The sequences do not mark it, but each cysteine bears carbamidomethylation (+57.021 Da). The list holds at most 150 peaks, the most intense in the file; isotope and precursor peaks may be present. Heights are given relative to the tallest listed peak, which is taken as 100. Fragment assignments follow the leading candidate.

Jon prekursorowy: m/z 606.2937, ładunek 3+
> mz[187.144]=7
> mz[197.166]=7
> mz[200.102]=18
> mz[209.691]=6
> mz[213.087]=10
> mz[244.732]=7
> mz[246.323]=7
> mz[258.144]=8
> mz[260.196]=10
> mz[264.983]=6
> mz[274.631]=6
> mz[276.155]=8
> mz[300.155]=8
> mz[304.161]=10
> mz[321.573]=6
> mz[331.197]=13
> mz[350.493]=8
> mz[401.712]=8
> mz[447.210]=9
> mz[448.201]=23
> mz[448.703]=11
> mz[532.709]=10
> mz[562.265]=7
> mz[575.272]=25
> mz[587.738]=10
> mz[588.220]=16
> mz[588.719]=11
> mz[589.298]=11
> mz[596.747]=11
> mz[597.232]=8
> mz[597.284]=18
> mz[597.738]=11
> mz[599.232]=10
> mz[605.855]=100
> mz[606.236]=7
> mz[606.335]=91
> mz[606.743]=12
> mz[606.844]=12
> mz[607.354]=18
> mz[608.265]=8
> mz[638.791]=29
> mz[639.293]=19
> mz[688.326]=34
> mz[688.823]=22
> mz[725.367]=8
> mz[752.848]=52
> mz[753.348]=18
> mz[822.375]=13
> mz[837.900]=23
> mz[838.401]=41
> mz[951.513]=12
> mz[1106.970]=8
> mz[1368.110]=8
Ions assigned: 304.161 y_2 +ER | 401.712 y_7^2 | 638.791 y_11^2 | 688.326 y_12^2 +V | 752.848 y_13^2 +E | 837.900 y_15^2 +GL | 200.102 b_3 +AAG | 300.155 internal GLE | 639.293 y_11^2 13C | 688.823 y_12^2 13C | 753.348 y_13^2 13C | 838.401 y_15^2 13C
Potential peptides:
1. AAGLEVTEEDVRGGEER, 0.90
Modified residues: none; Monoisotopic mass: 1815.8599 Da; Precursor error: -0.3 ppm; Bond coverage: 7 of 16; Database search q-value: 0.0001; Source protein: ATP-binding cassette transporter protein YOR1-like protein (CTHT_0062200, G0SE28); Residues: 1430-1446; Species: Chaetomium thermophilum; Precursor neutral mass: 1815.859 Da; Order not fixed by the main ion series: T7-D10, V11-E15, E16-R17

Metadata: The biological material was derived from Thermochaetoides thermophila. Conditions of this sample: material: purified mitochondrial complex I. For digestion, trypsin was used. Acquisition: HCD on Orbitrap Fusion Lumos.